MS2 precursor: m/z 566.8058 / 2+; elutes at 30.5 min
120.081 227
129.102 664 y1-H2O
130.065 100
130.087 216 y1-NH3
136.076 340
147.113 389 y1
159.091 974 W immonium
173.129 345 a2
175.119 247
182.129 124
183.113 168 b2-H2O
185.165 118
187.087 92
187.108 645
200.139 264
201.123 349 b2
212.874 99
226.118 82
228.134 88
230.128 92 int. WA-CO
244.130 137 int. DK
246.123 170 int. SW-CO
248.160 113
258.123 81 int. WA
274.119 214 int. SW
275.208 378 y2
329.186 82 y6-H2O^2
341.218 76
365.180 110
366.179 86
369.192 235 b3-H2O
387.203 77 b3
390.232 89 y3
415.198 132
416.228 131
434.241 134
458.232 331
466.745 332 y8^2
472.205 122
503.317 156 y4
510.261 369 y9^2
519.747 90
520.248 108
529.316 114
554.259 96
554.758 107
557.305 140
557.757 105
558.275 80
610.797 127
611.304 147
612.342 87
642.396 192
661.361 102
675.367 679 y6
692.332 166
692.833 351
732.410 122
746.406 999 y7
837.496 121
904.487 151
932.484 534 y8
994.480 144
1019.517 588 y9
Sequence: ISWAGDLDKK (secure)
Mods: none
Formula: C51H81N13O16
Calculated mass: 1131.5924 Da
Precursor mass error: +4.1 ppm
Explained intensity: 57%
Bonds covered: 8 of 9
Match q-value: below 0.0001
Protein: Myelin protein zero-like protein 1 (MPZL1, O95297)

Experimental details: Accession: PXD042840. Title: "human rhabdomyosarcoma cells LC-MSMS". The sample material stems from Homo sapiens. Recorded for this sample: run type: blank. Protein digestion was performed with trypsin. Acquisition details: instrument Q Exactive HF, fragmentation HCD.